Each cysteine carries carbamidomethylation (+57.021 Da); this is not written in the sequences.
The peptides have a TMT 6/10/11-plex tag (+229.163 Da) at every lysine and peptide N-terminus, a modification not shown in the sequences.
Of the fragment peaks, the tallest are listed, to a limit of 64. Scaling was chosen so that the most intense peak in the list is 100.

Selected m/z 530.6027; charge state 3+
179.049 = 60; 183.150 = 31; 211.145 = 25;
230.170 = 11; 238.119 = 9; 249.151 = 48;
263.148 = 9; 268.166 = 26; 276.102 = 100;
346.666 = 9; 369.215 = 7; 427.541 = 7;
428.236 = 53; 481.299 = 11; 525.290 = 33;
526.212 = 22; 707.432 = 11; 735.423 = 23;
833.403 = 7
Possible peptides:
  ES[+79.9663]PPLLPLGTPC, 90%
Error: +5.5 ppm
Protein: G-protein coupled receptor 37-like 1 (Gpr37l1, Q99JG2)
Position in protein: 470-481
Species: Mus musculus
Precursor neutral mass: 1588.786 Da
Ion assignments:
ion	m/z
y1	179.049
internal PL-CO	183.150
internal PL	211.145
cleaved tag	230.170
internal PLG	268.166
y2	276.102
internal PLGT	369.215
b2-H3PO4	428.236
b3-H3PO4	525.290
b2	526.212
b5-H3PO4	735.423
b5	833.403

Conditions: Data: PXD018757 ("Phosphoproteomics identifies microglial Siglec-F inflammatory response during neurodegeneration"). Derived from Mus musculus. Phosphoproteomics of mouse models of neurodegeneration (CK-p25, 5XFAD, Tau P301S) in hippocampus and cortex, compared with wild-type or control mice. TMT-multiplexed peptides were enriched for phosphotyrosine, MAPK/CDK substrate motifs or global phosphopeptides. Enzymatic digestion was performed using trypsin. The peptide ions were fragmented by HCD.